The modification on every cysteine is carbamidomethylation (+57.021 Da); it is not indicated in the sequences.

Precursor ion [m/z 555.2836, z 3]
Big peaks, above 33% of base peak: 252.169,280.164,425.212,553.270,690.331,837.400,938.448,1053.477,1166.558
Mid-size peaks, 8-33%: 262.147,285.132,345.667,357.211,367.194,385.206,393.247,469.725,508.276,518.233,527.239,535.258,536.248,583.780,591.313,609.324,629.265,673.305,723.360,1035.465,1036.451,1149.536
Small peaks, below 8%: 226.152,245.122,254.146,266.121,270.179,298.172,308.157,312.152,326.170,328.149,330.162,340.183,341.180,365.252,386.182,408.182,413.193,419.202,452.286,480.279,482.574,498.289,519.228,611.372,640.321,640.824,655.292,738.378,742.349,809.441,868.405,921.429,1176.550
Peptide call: SIT[-18.0106]TIIDTFHQYSR
Probability correct: 35%
Lower-ranked matches: SITT[-18.0106]IIDTFHQYSR (prob. 35%); S[-18.0106]ITTIIDTFHQYSR (prob. 20%)
These differ only in where the modification sits.
Organism: Mus musculus
Observed mass: 1662.829 Da
Assigned peaks, taking the likeliest candidate:
  245.122 y2-17
  262.147 y2
  266.121 internal-HQ
  280.164 internal-IT[-18.0106]T-18
  285.132 internal-FH
  298.172 internal-IT[-18.0106]T
  312.152 internal-IDT-18
  330.162 internal-IDT
  345.667 y5^2+
  357.211 a4
  367.194 b4-18
  385.206 b4
  386.182 internal-TFH
  408.182 y3-17
  413.193 internal-FHQ
  419.202 y6^2+
  425.212 y3
  469.725 y7^2+
  480.279 b5-18
  498.289 b5
  518.233 y8-18^2+
  527.239 y8^2+
  535.258 y4-18
  536.248 y4-17
  553.270 y4
  583.780 y9^2+
  611.372 b6
  640.321 y10^2+
  640.824 y10^2+ M+1
  673.305 y5-17
  690.331 y5
  723.360 y12-18^2+
  809.441 b8-18
  837.400 y6
  938.448 y7
  1035.465 y8-18
  1036.451 y8-17
  1053.477 y8
  1149.536 y9-17
  1166.558 y9

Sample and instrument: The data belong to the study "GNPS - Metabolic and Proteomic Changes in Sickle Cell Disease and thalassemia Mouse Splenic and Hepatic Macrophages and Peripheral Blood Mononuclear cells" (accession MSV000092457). The sample under study is from Mus musculus. Sample details: material: spleen macrophages; health: beta-thalassemia; genotype: Hbbth3/+ (heterozygous beta1/beta2 globin deletion). Digestion protease: trypsin. Instrument used: timsTOF Pro 2.